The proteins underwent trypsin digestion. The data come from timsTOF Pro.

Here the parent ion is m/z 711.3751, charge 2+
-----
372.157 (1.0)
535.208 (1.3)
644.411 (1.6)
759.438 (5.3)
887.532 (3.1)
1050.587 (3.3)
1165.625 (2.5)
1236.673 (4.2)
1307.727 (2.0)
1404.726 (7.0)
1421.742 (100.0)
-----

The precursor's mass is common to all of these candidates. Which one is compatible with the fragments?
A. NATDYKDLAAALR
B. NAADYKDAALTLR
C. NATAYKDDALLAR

B fits best.

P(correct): 99%
Ion assignments: 372.16 (b4) | 535.21 (b5) | 644.41 (y6) | 759.44 (y7) | 887.53 (y8) | 1050.59 (y9) | 1165.63 (y10) | 1236.67 (y11) | 1421.74 (precursor)